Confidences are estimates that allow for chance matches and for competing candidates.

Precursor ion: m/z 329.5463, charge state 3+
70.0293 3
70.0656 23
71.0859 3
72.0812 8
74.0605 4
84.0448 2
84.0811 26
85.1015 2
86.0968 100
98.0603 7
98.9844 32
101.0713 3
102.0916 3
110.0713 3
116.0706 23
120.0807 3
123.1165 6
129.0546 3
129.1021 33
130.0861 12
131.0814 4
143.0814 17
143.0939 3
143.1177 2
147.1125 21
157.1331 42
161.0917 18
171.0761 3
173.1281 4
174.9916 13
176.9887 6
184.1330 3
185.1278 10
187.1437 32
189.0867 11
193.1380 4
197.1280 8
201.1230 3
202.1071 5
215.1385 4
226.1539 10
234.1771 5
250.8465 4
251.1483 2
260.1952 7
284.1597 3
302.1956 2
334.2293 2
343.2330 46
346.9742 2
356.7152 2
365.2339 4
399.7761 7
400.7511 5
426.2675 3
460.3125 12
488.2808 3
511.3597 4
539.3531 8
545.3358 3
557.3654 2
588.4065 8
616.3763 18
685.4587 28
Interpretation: STLPKSLLK
Confidence in the match: 0.99
Chemical formula: C45H83N11O13; Calculated monoisotopic mass: 985.6172 Da; Precursor error: -0.1 ppm; Intensity explained: 62%; Cleavages seen: 7 of 8; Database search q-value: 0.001; Species: Homo sapiens; Precursor neutral mass: 985.617 Da; Order not fixed by the main ion series: S1-T2
Annotation:
- 70.0656: immonium P
- 74.0605: y1^2
- 84.0811: immonium K-NH3
- 86.0968: immonium L/I
- 129.1021: y1-H2O
- 130.0861: y1-NH3
- 147.1125: y1
- 161.0917: a2
- 171.0761: b2-H2O
- 173.1281: internal SL-CO
- 187.1437: y3^2
- 189.0867: b2
- 197.1280: internal TL-H2O
- 201.1230: internal SL
- 215.1385: internal TL
- 226.1539: internal PK
- 260.1952: y2
- 284.1597: b3-H2O
- 334.2293: y6-H2O^2
- 343.2330: y6^2
- 399.7761: y7^2
- 426.2675: internal LPKS
- 460.3125: y4
- 539.3531: internal PKSLL
- 588.4065: y5
- 685.4587: y6

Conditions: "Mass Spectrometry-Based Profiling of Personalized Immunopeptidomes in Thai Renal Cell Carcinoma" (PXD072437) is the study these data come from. Source organism: Homo sapiens. Sample details: material: kidney tumour tissue; clinical group: renal cell carcinoma; extract: HLA class I immunopeptides (W6/32 immunoprecipitation); fraction: 2. The peptides went into the measurement without being digested by a protease. Acquisition instrument: Q Exactive HF.